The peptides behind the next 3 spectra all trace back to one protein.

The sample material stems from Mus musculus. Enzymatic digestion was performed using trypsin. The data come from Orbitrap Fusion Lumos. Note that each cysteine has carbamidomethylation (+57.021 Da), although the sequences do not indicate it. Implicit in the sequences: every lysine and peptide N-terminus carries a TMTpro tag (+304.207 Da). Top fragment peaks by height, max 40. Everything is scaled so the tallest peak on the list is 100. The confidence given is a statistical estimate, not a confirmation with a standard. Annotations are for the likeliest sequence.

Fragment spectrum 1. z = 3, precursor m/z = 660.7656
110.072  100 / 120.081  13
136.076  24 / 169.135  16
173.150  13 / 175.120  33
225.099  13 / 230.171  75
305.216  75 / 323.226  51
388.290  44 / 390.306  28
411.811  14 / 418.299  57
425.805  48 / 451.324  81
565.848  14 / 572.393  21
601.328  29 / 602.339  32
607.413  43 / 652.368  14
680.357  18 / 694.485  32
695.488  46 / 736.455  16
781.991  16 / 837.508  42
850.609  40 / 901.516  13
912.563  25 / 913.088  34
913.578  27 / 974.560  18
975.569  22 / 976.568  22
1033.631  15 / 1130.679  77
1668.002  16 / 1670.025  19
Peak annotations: 451.324 -> y1, 607.413 -> y3, 736.455 -> y4, 837.508 -> y5, 1033.631 -> y7, 1130.679 -> y8, 565.848 -> y8^2, 781.991 -> y9^2, 418.299 -> b1, 850.609 -> b2, 425.805 -> b2^2, 572.393 -> b5^2, 390.306 -> a1, 305.216 -> cleaved tag
First choice: LKPPVTEGVK (prob. 0.99)

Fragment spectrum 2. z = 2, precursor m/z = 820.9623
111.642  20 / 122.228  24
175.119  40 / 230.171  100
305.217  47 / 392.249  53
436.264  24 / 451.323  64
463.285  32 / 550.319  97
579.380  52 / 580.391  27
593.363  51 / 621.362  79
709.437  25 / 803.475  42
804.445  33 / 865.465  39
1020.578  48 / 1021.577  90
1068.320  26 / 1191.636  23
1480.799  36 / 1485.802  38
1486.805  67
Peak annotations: 451.323 -> y1, 579.380 -> y3, 1020.578 -> y7, 392.249 -> b1, 463.285 -> b2, 550.319 -> b3, 621.362 -> b4, 593.363 -> a4, 305.217 -> cleaved tag
First choice: SASAPNTEGAK (prob. 0.99)

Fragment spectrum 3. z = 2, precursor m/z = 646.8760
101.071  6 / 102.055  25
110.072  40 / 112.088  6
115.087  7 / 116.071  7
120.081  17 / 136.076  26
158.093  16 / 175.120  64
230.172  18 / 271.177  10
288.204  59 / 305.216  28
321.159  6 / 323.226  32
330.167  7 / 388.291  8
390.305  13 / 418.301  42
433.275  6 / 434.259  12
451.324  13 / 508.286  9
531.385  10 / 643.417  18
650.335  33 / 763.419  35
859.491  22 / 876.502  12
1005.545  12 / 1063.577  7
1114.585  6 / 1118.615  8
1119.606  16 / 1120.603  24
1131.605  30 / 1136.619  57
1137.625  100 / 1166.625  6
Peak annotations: 175.120 -> y1, 288.204 -> y2, 643.417 -> y5, 859.491 -> y7, 434.259 -> b1, 650.335 -> b3, 763.419 -> b4, 876.502 -> b5, 1005.545 -> b6, 158.093 -> y1-NH3, 271.177 -> y2-NH3, 330.167 -> int. SEL, 102.055 -> immonium E, 112.088 -> immonium R-NH3, 305.216 -> cleaved tag
First choice: ESELIELR (prob. 0.99)

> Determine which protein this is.
Neuron navigator 3 (Nav3, Q80TN7).